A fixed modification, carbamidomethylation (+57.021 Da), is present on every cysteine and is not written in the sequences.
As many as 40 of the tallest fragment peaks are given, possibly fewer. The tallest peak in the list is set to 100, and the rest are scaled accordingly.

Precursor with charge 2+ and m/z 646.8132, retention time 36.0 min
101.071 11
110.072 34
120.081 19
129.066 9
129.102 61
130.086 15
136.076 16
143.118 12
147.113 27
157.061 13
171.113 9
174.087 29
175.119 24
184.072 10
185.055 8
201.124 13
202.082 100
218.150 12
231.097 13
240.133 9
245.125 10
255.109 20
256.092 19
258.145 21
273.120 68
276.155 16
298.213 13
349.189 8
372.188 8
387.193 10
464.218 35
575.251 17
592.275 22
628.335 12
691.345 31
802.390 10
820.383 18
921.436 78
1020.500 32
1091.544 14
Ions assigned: y1 +K (147.113), y2 +E (276.155), y4 +GM (464.218), y5 +Q (592.275), y6 +V (691.345), y7 +E (820.383), y8 +T (921.436), y9 +V (1020.500), y10 +A (1091.544), b2 +NS (202.082), b3 +A (273.120), b4 +V (372.188), y1-H2O (129.102), y1-NH3 (130.086), y2-H2O (258.145), y5-NH3 (575.251), b2-H2O (184.072), b2-NH3 (185.055), b3-H2O (255.109), b3-NH3 (256.092), a2 (174.087), a3 (245.125), int AV-CO (143.118), int AV (171.113), int VT (201.124), int TE (231.097), Imm-Q (101.071)
Sequence: NSAVTEVQGMEK
Estimated probability: 0.99
Mods: none
Formula: C52H89N15O21S
Calculated mass: 1291.6078 Da
Share of listed intensity explained: 79%
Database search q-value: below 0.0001
Precursor neutral mass: 1291.612 Da

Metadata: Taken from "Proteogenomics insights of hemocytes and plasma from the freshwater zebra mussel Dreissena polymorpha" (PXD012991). Derived from Dreissena polymorpha. Peptides were produced with trypsin as the protease. Instrument: Q Exactive.